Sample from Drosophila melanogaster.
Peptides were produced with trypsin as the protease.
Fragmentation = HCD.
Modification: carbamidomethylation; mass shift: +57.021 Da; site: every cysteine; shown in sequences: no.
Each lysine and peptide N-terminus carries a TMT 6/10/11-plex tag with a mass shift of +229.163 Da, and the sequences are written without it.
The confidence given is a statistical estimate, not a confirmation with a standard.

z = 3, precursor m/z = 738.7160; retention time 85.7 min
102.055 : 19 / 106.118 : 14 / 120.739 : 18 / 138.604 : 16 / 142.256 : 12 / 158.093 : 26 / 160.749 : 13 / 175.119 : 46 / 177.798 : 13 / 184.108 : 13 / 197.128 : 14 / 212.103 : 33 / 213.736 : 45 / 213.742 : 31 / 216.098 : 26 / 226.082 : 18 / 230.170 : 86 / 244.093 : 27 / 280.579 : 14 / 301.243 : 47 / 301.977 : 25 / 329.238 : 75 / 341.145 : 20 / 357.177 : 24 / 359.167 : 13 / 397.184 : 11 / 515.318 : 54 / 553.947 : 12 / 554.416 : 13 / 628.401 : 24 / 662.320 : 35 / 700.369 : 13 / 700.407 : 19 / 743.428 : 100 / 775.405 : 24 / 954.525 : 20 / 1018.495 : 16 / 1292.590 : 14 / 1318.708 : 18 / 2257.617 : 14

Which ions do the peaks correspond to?
102.055 → immonium E
158.093 → y1-NH3
175.119 → y1
184.108 → int. PN-CO
212.103 → int. PN
216.098 → int. NT
226.082 → int. NE-H2O
230.170 → tag ion
244.093 → int. NE
301.243 → a1
329.238 → b1
341.145 → int. PNE
357.177 → int. NEI
359.167 → y3-NH3
515.318 → b2
628.401 → b3
662.320 → y6
743.428 → b4
775.405 → y7
954.525 → b6
1018.495 → y9

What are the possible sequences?
VWLDPNEINEIANTNSR
Confidence: very strong, 99%
Other candidates: none in contention

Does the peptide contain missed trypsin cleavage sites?
No site was missed.

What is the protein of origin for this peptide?
Large ribosomal subunit protein eL19 (RpL19, P36241), residues 22 to 38.